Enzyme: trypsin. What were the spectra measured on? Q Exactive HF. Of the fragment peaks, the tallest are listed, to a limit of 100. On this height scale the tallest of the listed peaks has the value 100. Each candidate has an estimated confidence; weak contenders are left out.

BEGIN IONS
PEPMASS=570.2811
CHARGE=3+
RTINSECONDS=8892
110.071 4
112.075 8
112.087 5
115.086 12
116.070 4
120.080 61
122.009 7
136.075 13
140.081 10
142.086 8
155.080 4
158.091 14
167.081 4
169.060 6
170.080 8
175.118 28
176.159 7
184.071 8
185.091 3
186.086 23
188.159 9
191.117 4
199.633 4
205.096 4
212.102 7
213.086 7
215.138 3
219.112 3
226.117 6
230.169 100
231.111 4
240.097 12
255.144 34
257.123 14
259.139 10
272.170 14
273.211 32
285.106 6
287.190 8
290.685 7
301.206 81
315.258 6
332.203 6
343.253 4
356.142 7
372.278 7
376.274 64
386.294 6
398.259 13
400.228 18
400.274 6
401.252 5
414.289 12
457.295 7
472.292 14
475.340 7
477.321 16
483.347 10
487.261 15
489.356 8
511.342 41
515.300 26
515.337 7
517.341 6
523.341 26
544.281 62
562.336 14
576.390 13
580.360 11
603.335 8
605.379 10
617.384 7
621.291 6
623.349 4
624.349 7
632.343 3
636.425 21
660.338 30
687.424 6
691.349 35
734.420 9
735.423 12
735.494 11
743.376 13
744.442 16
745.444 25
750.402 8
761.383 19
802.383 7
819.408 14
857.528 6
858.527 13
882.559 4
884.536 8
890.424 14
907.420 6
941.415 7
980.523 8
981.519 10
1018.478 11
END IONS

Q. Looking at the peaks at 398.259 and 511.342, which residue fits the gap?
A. The gap amounts to 113.083; the matching residue is leucine or isoleucine (L/I) at residue mass 113.084.

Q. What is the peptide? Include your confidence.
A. (tmt)-APLC(mmts)TEQFGSGAPR (99%)

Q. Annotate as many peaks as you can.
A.
R-NH3 immonium: 112.09
F immonium: 120.08
y(1)-NH3: 158.09
y(1): 175.12
internal-FG: 205.10
internal-GAP: 226.12
intact tag: 230.17
y(2)-NH3: 255.14
y(2): 272.17
a(1): 273.21
b(1): 301.21
b(2): 398.26
y(4): 400.23
a(3): 483.35
y(5): 487.26
b(3): 511.34
y(6): 544.28
a(4): 632.34
b(4): 660.34
y(7): 691.35
b(5)-H2O: 743.38
b(5): 761.38
y(8)-NH3: 802.38
y(8): 819.41
b(6): 890.42
b(7): 1018.48

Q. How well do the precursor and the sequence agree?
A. The error is -3.6 ppm, given a calculated m/z of 570.2831.

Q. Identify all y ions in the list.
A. y1, y2, y4, y5, y6, y7 and y8.